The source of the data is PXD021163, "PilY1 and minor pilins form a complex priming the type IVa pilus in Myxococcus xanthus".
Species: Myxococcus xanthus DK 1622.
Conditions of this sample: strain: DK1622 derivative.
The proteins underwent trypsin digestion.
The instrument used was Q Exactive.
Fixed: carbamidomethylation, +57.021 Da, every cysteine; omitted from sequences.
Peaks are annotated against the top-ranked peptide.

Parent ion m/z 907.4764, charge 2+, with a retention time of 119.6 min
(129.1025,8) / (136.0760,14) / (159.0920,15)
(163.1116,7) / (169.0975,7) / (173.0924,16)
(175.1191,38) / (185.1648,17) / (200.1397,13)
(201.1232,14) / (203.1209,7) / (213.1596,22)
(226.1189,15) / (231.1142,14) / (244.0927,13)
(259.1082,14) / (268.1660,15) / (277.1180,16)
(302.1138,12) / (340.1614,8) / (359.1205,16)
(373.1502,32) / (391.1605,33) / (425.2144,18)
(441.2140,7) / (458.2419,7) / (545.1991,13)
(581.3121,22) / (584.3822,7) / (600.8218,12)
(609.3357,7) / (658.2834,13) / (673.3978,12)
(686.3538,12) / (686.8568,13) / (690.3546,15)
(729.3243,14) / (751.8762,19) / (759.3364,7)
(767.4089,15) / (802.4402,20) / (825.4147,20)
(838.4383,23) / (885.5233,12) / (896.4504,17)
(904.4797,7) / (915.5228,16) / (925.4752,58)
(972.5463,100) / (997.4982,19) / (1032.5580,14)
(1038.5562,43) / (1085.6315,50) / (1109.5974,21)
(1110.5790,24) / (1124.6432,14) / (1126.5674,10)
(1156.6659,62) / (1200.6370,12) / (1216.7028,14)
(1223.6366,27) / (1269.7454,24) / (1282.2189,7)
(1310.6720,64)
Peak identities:
- y1, 175.1191
- y7, 673.3978
- y8, 802.4402
- y9, 915.5228
- y10, 972.5463
- y11, 1085.6315
- y12, 1156.6659
- y13, 1269.7454
- b3, 244.0927
- b4, 359.1205
- b5, 545.1991
- b6, 658.2834
- b7, 729.3243
- internal ADW, 373.1502
- imm W, 159.0920
Peptide: DGADWLALGIEALAATAR
Confidence: firm, 99%
Intensity explained: 35%
From protein: Uncharacterized protein (MXAN_4289, Q1D4F9)
Location: 471-488
Organism: Myxococcus xanthus
Residues whose order the peaks leave open: D1-A3, A12-A17